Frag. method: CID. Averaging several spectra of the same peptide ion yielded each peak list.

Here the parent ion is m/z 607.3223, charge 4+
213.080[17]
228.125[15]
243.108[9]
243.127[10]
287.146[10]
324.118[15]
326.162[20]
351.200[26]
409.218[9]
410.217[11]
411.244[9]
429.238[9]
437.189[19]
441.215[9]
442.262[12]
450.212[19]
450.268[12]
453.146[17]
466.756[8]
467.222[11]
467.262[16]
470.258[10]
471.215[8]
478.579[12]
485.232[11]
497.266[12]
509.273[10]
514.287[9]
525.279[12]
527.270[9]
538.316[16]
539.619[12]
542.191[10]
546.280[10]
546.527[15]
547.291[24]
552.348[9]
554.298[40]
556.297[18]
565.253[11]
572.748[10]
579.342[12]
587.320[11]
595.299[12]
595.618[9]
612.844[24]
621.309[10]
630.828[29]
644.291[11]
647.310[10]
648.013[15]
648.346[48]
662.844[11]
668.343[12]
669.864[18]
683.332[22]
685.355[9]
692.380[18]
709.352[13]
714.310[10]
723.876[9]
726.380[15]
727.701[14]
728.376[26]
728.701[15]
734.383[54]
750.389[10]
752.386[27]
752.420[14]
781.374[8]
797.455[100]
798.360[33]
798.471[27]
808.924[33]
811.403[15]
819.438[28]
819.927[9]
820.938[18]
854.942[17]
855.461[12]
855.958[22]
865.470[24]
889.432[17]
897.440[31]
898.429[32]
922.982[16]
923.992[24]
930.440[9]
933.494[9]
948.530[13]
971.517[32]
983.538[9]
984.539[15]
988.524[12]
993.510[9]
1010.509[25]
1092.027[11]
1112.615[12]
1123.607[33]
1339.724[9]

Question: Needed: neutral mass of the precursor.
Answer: 2425.260 Da, found by subtracting 1.00728 from the m/z and multiplying the difference by 4.

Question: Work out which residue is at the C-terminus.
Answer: Arginine, symbol R.

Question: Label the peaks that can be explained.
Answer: 441.215 y3+ +HER, 554.298 y4+ +I, 683.332 y5+ +E, 798.360 y6+ +D, 897.440 y7+ +V, 1010.509 y8+ +L, 1123.607 y9+ +L, 630.828 y10++ +H, 723.876 y12++ +VS, 752.386 y13++ +G, 808.924 y14++ +I, 539.619 y14+++, 865.470 y15++ +L, 922.982 y16++ +D, 971.517 y17++ +P, 648.013 y17+++, 228.125 b2+ +QV, 485.232 b4+ +QE, 993.510 b18++, 467.222 b4-H2O+, 565.253 b5-NH3+, 326.162 int. PDL, 898.429 y7+ isotope

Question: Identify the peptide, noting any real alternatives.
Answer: QVQEPDLIGVSHLLVDEIHER, high

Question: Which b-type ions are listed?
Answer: b2, b4 and b18.

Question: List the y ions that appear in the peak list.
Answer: y3, y4, y5, y6, y7, y8, y9, y10, y12, y13, y14, y15, y16 and y17.